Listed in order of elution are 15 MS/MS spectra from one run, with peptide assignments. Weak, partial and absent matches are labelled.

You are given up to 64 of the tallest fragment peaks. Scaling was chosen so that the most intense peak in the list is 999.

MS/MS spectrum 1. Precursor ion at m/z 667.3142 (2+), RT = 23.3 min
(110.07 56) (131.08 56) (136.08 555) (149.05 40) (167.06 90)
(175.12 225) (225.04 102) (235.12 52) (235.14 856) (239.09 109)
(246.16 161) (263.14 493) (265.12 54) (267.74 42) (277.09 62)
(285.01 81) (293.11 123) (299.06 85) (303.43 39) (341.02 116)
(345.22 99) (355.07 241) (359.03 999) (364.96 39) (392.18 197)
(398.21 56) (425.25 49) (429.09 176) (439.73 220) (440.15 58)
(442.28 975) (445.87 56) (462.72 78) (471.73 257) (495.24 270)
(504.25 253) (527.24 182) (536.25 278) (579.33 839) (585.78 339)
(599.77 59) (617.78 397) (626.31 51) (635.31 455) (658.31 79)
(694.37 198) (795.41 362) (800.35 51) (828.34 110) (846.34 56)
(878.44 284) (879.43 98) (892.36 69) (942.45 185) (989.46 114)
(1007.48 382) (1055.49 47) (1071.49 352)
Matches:
- VYEM[Oxidation]TDHPVAR - 99%
Error: +0.5 ppm
Assigned peaks:
- 110.07: imm(H)
- 136.08: imm(Y)
- 175.12: y1
- 235.12: int. HP
- 235.14: a2
- 246.16: y2
- 263.14: b2
- 265.12: int. YE-CO
- 277.09: int. EM[Oxidation]
- 293.11: int. YE
- 345.22: y3
- 392.18: b3
- 398.21: y7²⁺
- 425.25: y4-NH3
- 439.73: y8-CH4SO²⁺
- 442.28: y4
- 462.72: y8-H2O²⁺
- 471.73: y8²⁺
- 504.25: y9-CH4SO²⁺
- 527.24: y9-H2O²⁺
- 536.25: y9²⁺
- 579.33: y5
- 585.78: y10-CH4SO²⁺
- 617.78: y10²⁺
- 635.31: precursor-CH4SO²⁺
- 658.31: precursor-H2O²⁺
- 694.37: y6
- 795.41: y7
- 878.44: y8-CH4SO
- 892.36: b7
- 942.45: y8
- 1007.48: y9-CH4SO
- 1071.49: y9

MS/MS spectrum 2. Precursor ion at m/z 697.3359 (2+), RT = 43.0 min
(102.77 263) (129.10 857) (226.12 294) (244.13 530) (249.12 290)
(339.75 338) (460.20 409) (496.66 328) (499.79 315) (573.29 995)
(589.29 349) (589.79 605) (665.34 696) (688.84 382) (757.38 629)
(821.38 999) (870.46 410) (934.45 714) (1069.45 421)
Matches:
- TDDKIQELM[Oxidation]ER - 90%
Error: +1.3 ppm
Assigned peaks:
- 460.20: b4
- 573.29: b5
- 589.29: y9²⁺
- 757.38: y6-CH4SO
- 821.38: y6
- 870.46: y7-CH4SO
- 934.45: y7

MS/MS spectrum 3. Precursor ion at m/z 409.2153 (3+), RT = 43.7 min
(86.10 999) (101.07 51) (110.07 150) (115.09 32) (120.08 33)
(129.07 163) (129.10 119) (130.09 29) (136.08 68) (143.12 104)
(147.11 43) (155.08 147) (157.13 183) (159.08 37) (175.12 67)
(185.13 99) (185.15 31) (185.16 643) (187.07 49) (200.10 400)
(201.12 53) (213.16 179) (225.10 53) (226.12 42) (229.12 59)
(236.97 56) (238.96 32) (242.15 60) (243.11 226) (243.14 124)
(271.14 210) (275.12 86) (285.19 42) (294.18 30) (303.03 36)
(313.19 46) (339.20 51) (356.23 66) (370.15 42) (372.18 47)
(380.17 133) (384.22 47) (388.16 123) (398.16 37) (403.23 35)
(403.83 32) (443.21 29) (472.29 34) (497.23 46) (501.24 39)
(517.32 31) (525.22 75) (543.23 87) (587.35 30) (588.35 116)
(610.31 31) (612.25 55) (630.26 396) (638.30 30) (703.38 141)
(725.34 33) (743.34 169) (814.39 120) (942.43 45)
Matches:
- VLAGAAISYHHS - 99%
Error: -0.9 ppm
Assigned peaks:
- 86.10: imm(L/I)
- 101.07: int. AG-CO
- 110.07: imm(H)
- 129.07: int. AG
- 136.08: imm(Y)
- 157.13: int. LA-CO
- 185.13: int. LA
- 185.16: a2
- 200.10: int. AGA
- 201.12: int. IS
- 213.16: b2
- 225.10: y2-H2O
- 242.15: int. LAG
- 243.11: y2
- 271.14: int. AGAA
- 275.12: int. HH
- 313.19: int. LAGA
- 370.15: int. SYH-H2O
- 372.18: y6²⁺
- 380.17: y3
- 388.16: int. SYH
- 443.21: y8²⁺
- 501.24: int. ISYH
- 525.22: y4-H2O
- 543.23: y4
- 612.25: y5-H2O
- 630.26: y5
- 725.34: y6-H2O
- 743.34: y6
- 814.39: y7
- 942.43: y9

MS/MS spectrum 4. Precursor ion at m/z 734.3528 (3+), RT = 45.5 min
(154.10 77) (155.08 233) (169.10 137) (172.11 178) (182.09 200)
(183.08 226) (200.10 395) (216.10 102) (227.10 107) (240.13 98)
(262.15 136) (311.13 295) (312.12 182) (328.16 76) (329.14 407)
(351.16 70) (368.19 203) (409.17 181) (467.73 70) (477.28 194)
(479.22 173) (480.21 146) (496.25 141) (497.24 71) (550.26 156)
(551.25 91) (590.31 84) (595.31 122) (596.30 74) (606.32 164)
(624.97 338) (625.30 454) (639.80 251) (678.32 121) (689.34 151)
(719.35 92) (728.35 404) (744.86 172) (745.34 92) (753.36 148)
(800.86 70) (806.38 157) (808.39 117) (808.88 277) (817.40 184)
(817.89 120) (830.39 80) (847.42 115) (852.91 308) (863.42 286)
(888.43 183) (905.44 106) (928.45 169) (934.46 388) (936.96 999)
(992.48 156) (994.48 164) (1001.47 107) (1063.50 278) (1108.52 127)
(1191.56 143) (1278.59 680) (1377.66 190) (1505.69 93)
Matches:
- QAEPAAQQVSQEAQEESKSR - 99%
Error: +0.4 ppm
Assigned peaks:
- 169.10: int. PA
- 172.11: a2
- 182.09: b2-H2O
- 183.08: b2-NH3
- 200.10: b2
- 216.10: int. SQ
- 227.10: int. EP
- 240.13: int. PAA
- 262.15: y2
- 311.13: b3-H2O
- 312.12: b3-NH3
- 328.16: int. AQQ
- 329.14: b3
- 368.19: int. PAAQ
- 409.17: b4-NH3
- 467.73: y8²⁺
- 477.28: y4
- 479.22: b5-H2O
- 480.21: b5-NH3
- 496.25: int. PAAQQ
- 550.26: b6-H2O
- 551.25: b6-NH3
- 606.32: y5
- 624.97: y17³⁺
- 625.30: y17³⁺ isotope
- 639.80: y11²⁺
- 678.32: b7-H2O
- 689.34: y12²⁺
- 728.35: precursor-H2O³⁺
- 744.86: y13-NH3²⁺
- 753.36: y13²⁺
- 806.38: b8-H2O
- 808.39: y14-H2O²⁺
- 808.88: y14-NH3²⁺
- 817.40: y14²⁺
- 852.91: y15²⁺
- 863.42: y7
- 888.43: y16²⁺
- 905.44: b9-H2O
- 928.45: y17-NH3²⁺
- 934.46: y8
- 936.96: y17²⁺
- 992.48: b10-H2O
- 1001.47: y18²⁺
- 1063.50: y9
- 1191.56: y10
- 1278.59: y11
- 1377.66: y12

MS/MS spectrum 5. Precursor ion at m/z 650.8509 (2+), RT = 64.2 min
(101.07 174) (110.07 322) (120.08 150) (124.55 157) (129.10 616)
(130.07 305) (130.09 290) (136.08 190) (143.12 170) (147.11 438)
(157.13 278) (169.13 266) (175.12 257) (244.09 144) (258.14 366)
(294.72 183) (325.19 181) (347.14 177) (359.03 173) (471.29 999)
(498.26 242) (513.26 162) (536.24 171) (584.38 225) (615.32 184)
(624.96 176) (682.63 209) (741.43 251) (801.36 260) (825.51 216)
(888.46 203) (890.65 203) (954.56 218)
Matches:
- M[Oxidation]AQELQIPVQK - 99%
Error: +1.2 ppm
Assigned peaks:
- 101.07: imm(Q)
- 129.10: y1-H2O
- 130.09: y1-NH3
- 147.11: y1
- 258.14: y2-NH3
- 325.19: int. PVQ
- 347.14: b3
- 471.29: y4
- 584.38: y5
- 825.51: y7
- 954.56: y8

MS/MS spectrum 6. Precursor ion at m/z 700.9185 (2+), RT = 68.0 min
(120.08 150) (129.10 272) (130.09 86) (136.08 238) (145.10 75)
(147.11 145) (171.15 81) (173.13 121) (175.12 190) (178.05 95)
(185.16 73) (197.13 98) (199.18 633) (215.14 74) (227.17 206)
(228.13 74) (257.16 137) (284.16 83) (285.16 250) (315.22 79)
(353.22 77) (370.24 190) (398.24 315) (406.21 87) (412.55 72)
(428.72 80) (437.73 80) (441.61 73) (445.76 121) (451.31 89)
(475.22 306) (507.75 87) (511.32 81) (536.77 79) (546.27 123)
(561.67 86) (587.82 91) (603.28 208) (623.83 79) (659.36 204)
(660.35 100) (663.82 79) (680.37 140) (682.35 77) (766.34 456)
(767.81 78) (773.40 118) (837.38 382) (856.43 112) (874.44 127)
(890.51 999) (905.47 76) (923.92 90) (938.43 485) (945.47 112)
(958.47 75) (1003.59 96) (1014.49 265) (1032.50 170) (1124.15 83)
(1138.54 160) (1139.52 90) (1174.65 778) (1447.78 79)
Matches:
- IIGGGLPIGAYGGKK - 90%
Error: +2.6 ppm
Assigned peaks:
- 129.10: y1-H2O
- 130.09: y1-NH3
- 136.08: imm(Y)
- 147.11: y1
- 199.18: a2
- 227.17: b2
- 228.13: int. IGG
- 285.16: int. IGGG
- 370.24: a5
- 398.24: b5
- 406.21: int. YGGK
- 445.76: y9²⁺
- 511.32: b6
- 680.37: y7
- 890.51: y9
- 1003.59: y10
- 1174.65: y13

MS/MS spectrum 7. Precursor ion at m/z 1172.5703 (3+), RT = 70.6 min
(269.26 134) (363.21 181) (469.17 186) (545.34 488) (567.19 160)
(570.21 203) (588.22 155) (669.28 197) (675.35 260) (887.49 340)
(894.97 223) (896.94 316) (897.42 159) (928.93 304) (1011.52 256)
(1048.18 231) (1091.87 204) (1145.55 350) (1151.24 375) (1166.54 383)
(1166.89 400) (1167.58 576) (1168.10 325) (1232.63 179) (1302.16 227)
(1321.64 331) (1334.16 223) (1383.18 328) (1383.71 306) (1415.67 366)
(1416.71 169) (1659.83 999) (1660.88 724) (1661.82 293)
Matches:
- EDNQTVYGM[Oxidation]KPSQPHKPLQSMTDINDGLISR - 60%
Assigned peaks:
- 363.21: int. PHK
- 469.17: b4-H2O
- 545.34: y5
- 570.21: b5-H2O
- 588.22: b5
- 669.28: b6-H2O
- 887.49: y8
- 928.93: b16²⁺
- 1011.52: y18²⁺
- 1166.89: precursor-NH3³⁺
- 1167.58: y21²⁺
- 1321.64: y12
- 1659.83: y15

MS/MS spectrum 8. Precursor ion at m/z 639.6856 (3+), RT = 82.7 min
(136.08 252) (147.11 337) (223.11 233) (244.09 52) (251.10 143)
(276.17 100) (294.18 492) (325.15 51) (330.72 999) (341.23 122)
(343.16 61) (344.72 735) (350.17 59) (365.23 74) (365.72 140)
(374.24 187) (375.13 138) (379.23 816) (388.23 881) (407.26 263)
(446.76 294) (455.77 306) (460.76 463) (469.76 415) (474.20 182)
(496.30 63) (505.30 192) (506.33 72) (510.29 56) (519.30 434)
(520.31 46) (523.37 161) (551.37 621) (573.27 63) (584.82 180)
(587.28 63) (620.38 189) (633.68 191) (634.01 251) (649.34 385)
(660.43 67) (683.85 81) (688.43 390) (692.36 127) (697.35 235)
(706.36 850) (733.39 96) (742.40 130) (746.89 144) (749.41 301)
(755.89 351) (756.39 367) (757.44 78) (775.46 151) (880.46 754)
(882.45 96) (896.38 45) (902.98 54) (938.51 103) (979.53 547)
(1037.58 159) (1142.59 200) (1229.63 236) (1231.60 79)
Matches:
- LARPLHSYVMENVLFK - 99%
Error: +0.4 ppm
Assigned peaks:
- 136.08: imm(Y)
- 147.11: y1
- 223.11: int. SY-CO
- 244.09: int. EN
- 251.10: int. SY
- 276.17: y2-H2O
- 294.18: y2
- 325.15: int. ENV-H2O
- 341.23: b3
- 343.16: int. ENV
- 344.72: b6²⁺
- 350.17: int. SYV
- 375.13: int. MEN
- 379.23: b7-H2O²⁺
- 388.23: b7²⁺
- 407.26: y3
- 460.76: b8-H2O²⁺
- 469.76: b8²⁺
- 474.20: int. VMEN
- 510.29: b9-H2O²⁺
- 519.30: b9²⁺
- 523.37: a5
- 551.37: b5
- 584.82: b10²⁺
- 620.38: y5
- 633.68: precursor-H2O³⁺
- 634.01: precursor-NH3³⁺
- 649.34: b11²⁺
- 660.43: a6
- 683.85: y11²⁺
- 688.43: b6
- 697.35: b12-H2O²⁺
- 706.36: b12²⁺
- 746.89: b13-H2O²⁺
- 749.41: y6
- 755.89: b13²⁺
- 756.39: b13²⁺ isotope
- 757.44: b7-H2O
- 775.46: b7
- 880.46: y7
- 938.51: b8
- 979.53: y8
- 1037.58: b9
- 1142.59: y9
- 1229.63: y10

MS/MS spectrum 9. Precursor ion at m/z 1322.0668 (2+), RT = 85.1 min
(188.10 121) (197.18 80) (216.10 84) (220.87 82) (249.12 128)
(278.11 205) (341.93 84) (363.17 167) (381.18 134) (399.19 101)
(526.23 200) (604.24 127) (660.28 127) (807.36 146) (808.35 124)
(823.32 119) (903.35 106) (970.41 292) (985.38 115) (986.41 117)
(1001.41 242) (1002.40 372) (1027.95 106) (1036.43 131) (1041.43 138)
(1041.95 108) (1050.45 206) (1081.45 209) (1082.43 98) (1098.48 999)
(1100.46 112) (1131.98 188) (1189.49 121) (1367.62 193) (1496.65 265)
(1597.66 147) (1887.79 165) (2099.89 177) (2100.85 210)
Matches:
- FKSHC[Carbamidomethyl]FYQPTAETC[Carbamidomethyl]ENVYNTF - 90%
Error: -0.6 ppm
Assigned peaks:
- 188.10: int. NT-CO
- 216.10: int. NT
- 249.12: y2-H2O
- 278.11: int. YN
- 363.17: y3-H2O
- 381.18: y3
- 399.19: int. PTAE
- 526.23: y4-H2O
- 660.28: b5
- 807.36: b6
- 970.41: b7
- 1041.43: b17-H2O²⁺
- 1041.95: b17-NH3²⁺
- 1050.45: b17²⁺
- 1081.45: b8-NH3
- 1098.48: b8
- 1131.98: b18²⁺
- 1367.62: b11
- 1496.65: b12
- 2099.89: b17

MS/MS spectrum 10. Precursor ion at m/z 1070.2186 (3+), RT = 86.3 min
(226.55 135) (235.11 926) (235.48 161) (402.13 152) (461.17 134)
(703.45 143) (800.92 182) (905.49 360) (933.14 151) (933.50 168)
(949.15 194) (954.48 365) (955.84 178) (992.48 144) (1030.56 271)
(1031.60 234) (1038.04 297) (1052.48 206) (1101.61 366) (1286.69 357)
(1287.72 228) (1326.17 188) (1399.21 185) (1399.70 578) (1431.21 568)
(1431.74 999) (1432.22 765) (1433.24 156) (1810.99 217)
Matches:
- YALPNSEVM[Oxidation]IHQPLGGAQGQATEIEIAAKR - 60%
Assigned peaks:
- 235.11: b2
- 905.49: y18²⁺
- 954.48: y27³⁺
- 1030.56: y9
- 1038.04: y20²⁺
- 1101.61: y10
- 1286.69: y12
- 1399.21: y27-CH4SO²⁺
- 1399.70: y27-CH4SO²⁺ isotope
- 1431.21: y27²⁺

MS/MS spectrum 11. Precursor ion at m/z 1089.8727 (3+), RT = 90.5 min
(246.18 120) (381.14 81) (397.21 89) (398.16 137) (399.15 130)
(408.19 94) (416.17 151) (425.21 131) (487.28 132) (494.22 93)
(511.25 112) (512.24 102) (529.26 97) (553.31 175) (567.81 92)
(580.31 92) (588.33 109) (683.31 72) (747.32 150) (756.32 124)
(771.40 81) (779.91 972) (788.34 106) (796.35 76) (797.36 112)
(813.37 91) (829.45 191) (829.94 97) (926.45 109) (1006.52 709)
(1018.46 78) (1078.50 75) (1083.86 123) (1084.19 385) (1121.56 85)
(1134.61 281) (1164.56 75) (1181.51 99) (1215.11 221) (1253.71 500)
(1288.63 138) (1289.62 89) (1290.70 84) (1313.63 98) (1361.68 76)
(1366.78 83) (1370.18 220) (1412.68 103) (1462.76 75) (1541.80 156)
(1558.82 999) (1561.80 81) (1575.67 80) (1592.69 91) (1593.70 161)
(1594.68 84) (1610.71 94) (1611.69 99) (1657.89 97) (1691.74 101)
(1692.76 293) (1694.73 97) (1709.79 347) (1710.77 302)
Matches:
- QADTIYFTSHMDTVVPGNGVKPTVENGYVK - 90%
Error: +1.4 ppm
Assigned peaks:
- 246.18: y2
- 398.16: b4-H2O
- 399.15: b4-NH3
- 416.17: b4
- 425.21: int. PGNGV
- 511.25: b5-H2O
- 512.24: b5-NH3
- 529.26: b5
- 553.31: int. PGNGVK
- 567.81: y10²⁺
- 580.31: y5
- 747.32: b13-H2O²⁺
- 756.32: b13²⁺
- 771.40: y15-NH3²⁺
- 779.91: y15²⁺
- 797.36: b14-NH3²⁺
- 829.45: y16²⁺
- 1006.52: y9
- 1083.86: precursor-H2O³⁺
- 1084.19: precursor-NH3³⁺
- 1134.61: y10
- 1215.11: y23²⁺
- 1288.63: y24²⁺
- 1290.70: y12
- 1361.68: y25-NH3²⁺
- 1370.18: y25²⁺
- 1541.80: y15-NH3
- 1558.82: y15
- 1592.69: b14-H2O
- 1593.70: b14-NH3
- 1610.71: b14
- 1657.89: y16
- 1691.74: b15-H2O
- 1692.76: b15-NH3
- 1709.79: b15

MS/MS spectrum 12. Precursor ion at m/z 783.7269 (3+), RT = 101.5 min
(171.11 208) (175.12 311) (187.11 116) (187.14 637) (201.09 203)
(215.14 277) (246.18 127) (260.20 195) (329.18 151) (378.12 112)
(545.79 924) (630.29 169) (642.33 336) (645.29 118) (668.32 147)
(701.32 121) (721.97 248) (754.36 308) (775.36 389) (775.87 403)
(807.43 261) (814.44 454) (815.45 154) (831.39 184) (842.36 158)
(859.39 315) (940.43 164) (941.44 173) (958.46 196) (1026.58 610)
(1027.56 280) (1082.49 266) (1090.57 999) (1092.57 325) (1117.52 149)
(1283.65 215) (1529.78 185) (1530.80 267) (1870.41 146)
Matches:
- TLNAC[Carbamidomethyl]GIEVAETPSVM[Oxidation]GETLIK - 90%
Error: -0.6 ppm
Assigned peaks:
- 187.14: y3²⁺
- 215.14: b2
- 260.20: y2
- 329.18: b3
- 545.79: y10²⁺
- 807.43: y7
- 842.36: b8-NH3
- 859.39: b8
- 941.44: b9-NH3
- 958.46: b9
- 1026.58: y10-CH4SO
- 1090.57: y10

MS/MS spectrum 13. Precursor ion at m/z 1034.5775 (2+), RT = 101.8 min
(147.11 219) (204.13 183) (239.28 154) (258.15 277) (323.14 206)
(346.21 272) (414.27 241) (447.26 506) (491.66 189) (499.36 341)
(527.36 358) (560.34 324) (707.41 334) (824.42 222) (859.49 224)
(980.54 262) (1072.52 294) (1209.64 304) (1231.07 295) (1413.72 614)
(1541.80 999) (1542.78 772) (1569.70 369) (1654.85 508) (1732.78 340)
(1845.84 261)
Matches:
- KVSVIGAGFTGATTAFLTAQK - 99%
Error: +1.9 ppm
Assigned peaks:
- 147.11: y1
- 258.15: y2-NH3
- 346.21: y3
- 414.27: b4
- 447.26: y4
- 499.36: a5
- 527.36: b5
- 560.34: y5
- 707.41: y6
- 859.49: b9
- 980.54: y9
- 1209.64: y12
- 1413.72: y14
- 1541.80: y16
- 1654.85: y17

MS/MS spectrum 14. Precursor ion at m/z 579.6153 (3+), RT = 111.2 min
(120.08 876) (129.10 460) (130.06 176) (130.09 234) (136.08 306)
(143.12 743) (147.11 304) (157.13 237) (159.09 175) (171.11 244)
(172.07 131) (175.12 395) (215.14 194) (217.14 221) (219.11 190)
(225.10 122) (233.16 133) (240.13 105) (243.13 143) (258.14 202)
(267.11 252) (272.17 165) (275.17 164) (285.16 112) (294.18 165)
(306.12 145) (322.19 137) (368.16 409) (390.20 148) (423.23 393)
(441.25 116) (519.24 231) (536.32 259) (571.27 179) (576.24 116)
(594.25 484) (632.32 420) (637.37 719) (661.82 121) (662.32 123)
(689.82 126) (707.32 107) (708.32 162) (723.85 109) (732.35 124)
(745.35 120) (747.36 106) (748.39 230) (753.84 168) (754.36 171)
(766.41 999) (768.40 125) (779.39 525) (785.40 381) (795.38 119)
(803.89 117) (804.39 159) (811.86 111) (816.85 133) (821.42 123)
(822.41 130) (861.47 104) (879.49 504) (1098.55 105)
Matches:
- LANMEWNVFLEDQK - 90%
Error: +0.1 ppm
Assigned peaks:
- 120.08: imm(F)
- 129.10: y1-H2O
- 130.09: y1-NH3
- 147.11: y1
- 157.13: a2
- 159.09: imm(W)
- 258.14: y2-NH3
- 275.17: y2
- 390.20: y3
- 519.24: y4
- 632.32: y5
- 779.39: y6

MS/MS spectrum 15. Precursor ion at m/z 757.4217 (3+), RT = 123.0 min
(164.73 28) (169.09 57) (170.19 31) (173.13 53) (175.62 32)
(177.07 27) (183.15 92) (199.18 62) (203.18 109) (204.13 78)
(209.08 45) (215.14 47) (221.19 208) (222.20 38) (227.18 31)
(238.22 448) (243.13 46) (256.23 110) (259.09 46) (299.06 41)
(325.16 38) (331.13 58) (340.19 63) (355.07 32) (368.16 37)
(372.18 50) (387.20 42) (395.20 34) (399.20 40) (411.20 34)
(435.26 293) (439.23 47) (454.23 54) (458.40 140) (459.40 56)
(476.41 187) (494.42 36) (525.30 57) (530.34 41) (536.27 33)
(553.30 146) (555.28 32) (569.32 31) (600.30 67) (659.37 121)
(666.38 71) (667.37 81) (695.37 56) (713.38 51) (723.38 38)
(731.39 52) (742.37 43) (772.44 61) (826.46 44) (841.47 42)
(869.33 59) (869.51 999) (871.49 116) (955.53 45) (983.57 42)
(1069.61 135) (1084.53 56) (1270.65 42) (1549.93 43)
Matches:
- GSSTATLILEEVSIPIENVLGK - 90%
Error: +0.7 ppm
Assigned peaks:
- 204.13: y2
- 340.19: int. PIE
- 372.18: int. LEE
- 435.26: y8²⁺
- 454.23: int. PIEN
- 530.34: y5
- 553.30: int. PIENV
- 600.30: b7-H2O
- 659.37: y6
- 666.38: int. PIENVL
- 713.38: b8-H2O
- 731.39: b8
- 772.44: y7
- 826.46: b9-H2O
- 869.51: y8
- 1069.61: y10
- 1270.65: b13-H2O

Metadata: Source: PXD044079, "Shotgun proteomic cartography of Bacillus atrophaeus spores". Organism(s): Bacillus atrophaeus ATCC 9372. Sample conditions: strain: ATCC 9372; material: spores; extract: SDS-PAGE single band, trypsin digest. Proteins were proteolysed with trypsin. Mass spectrometer used: Q Exactive HF.